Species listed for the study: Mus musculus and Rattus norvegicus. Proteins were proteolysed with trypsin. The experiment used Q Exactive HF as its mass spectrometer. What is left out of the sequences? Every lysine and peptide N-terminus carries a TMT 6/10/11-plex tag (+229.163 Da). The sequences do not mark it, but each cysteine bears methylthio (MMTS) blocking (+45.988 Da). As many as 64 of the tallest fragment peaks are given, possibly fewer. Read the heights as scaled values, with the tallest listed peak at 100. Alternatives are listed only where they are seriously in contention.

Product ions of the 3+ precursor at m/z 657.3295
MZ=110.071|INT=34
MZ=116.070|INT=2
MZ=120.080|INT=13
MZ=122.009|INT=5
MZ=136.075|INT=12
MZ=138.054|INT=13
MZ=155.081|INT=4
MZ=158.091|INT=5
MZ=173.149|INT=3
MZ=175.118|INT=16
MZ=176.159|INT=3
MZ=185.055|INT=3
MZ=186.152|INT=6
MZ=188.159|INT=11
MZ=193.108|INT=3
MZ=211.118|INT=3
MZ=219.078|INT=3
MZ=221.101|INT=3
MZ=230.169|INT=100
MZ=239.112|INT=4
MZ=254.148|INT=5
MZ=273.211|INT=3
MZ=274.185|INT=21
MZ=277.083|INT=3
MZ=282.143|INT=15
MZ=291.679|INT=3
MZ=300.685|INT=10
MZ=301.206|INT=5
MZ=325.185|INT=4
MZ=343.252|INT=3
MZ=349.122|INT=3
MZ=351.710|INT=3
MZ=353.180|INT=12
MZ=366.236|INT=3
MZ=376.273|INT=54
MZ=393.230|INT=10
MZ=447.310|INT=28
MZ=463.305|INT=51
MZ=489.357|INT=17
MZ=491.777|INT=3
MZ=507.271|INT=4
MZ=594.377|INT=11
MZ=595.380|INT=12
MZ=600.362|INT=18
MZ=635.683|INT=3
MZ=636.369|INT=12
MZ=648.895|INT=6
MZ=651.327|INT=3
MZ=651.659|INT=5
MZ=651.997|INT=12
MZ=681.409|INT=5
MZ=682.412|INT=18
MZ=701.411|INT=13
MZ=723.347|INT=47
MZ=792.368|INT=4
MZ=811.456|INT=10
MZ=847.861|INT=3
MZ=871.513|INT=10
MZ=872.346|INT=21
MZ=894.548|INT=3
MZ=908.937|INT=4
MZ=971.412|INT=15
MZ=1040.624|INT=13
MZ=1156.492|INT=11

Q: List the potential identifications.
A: YNTDCVQGLTHSK (prob. 99%)

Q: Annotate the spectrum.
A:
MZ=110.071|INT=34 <imm(H)>
MZ=116.070|INT=2 <unknown>
MZ=120.080|INT=13 <unknown>
MZ=122.009|INT=5 <unknown>
MZ=136.075|INT=12 <imm(Y)>
MZ=138.054|INT=13 <unknown>
MZ=155.081|INT=4 <unknown>
MZ=158.091|INT=5 <unknown>
MZ=173.149|INT=3 <unknown>
MZ=175.118|INT=16 <unknown>
MZ=176.159|INT=3 <unknown>
MZ=185.055|INT=3 <unknown>
MZ=186.152|INT=6 <unknown>
MZ=188.159|INT=11 <unknown>
MZ=193.108|INT=3 <unknown>
MZ=211.118|INT=3 <int(TH-CO)>
MZ=219.078|INT=3 <unknown>
MZ=221.101|INT=3 <int(TH-H2O)>
MZ=230.169|INT=100 <tag ion>
MZ=239.112|INT=4 <int(TH)>
MZ=254.148|INT=5 <unknown>
MZ=273.211|INT=3 <unknown>
MZ=274.185|INT=21 <unknown>
MZ=277.083|INT=3 <unknown>
MZ=282.143|INT=15 <unknown>
MZ=291.679|INT=3 <y3-H2O++>
MZ=300.685|INT=10 <y3++>
MZ=301.206|INT=5 <unknown>
MZ=325.185|INT=4 <unknown>
MZ=343.252|INT=3 <unknown>
MZ=349.122|INT=3 <unknown>
MZ=351.710|INT=3 <unknown>
MZ=353.180|INT=12 <unknown>
MZ=366.236|INT=3 <unknown>
MZ=376.273|INT=54 <y1>
MZ=393.230|INT=10 <b1>
MZ=447.310|INT=28 <unknown>
MZ=463.305|INT=51 <y2>
MZ=489.357|INT=17 <unknown>
MZ=491.777|INT=3 <y7-NH3++>
MZ=507.271|INT=4 <b2>
MZ=594.377|INT=11 <unknown>
MZ=595.380|INT=12 <unknown>
MZ=600.362|INT=18 <y3>
MZ=635.683|INT=3 <unknown>
MZ=636.369|INT=12 <unknown>
MZ=648.895|INT=6 <unknown>
MZ=651.327|INT=3 <prec-H2O+++>
MZ=651.659|INT=5 <prec-NH3+++>
MZ=651.997|INT=12 <prec-NH3+++ iso1>
MZ=681.409|INT=5 <unknown>
MZ=682.412|INT=18 <unknown>
MZ=701.411|INT=13 <y4>
MZ=723.347|INT=47 <b4>
MZ=792.368|INT=4 <unknown>
MZ=811.456|INT=10 <unknown>
MZ=847.861|INT=3 <unknown>
MZ=871.513|INT=10 <y6>
MZ=872.346|INT=21 <b5>
MZ=894.548|INT=3 <unknown>
MZ=908.937|INT=4 <unknown>
MZ=971.412|INT=15 <b6>
MZ=1040.624|INT=13 <unknown>
MZ=1156.492|INT=11 <b8>

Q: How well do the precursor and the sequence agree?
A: By calculation the m/z is 657.3340, which means an error of -6.9 ppm.

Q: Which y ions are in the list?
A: y1, y2, y3, y4 and y6.

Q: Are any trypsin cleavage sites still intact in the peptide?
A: None.

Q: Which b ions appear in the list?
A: b1, b2, b4, b5, b6 and b8.